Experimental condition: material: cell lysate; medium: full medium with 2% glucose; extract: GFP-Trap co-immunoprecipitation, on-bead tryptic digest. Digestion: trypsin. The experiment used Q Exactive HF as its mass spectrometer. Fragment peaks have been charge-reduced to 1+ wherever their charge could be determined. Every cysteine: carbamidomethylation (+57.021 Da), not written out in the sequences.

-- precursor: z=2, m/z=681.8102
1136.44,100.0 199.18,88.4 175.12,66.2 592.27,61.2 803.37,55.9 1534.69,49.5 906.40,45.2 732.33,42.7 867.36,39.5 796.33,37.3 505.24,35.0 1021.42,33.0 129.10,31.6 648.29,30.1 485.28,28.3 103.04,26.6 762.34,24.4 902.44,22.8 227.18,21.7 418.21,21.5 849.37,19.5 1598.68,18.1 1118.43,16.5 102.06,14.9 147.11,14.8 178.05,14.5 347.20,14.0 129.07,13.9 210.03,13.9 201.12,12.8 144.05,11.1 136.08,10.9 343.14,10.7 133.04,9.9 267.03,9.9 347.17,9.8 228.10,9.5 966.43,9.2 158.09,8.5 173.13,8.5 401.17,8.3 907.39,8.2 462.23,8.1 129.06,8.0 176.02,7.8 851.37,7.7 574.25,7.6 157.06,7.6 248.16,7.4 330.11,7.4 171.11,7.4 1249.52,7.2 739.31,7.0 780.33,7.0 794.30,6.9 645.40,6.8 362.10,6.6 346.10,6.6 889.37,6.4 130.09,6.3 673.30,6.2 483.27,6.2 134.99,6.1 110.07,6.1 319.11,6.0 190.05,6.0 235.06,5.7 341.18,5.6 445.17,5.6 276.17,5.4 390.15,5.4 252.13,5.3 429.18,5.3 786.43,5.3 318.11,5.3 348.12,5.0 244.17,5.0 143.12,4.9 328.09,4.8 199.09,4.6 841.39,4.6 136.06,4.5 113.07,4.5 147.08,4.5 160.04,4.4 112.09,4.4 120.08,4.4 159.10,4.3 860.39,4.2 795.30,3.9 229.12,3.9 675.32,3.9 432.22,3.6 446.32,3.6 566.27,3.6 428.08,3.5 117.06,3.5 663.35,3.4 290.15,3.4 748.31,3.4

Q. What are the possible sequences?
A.
- ILDDGSNGEDATR (99%)

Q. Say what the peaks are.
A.
- y1 +R, 175.12
- y2 +T, 276.17
- y3 +A, 347.20
- y4 +D, 462.23
- y6 +GE, 648.29
- y7 +N, 762.34
- y8 +S, 849.37
- y9 +G, 906.40
- y10 +D, 1021.42
- y11 +D, 1136.44
- y12 +L, 1249.52
- b2 +IL, 227.18
- y1-NH3, 158.09
- y5-NH3, 574.25
- y9-NH3, 889.37
- y11-H2O, 1118.43
- a2, 199.18
- prec-NH3 2+, 673.30
- Imm-E, 102.06
- Imm-R-NH3, 112.09

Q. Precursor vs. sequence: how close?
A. A theoretical m/z of 681.8102 puts the error at 0.0 ppm.

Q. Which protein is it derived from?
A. Essential nuclear protein 1 (ENP1, P38333, Saccharomyces cerevisiae), residues 399 to 411.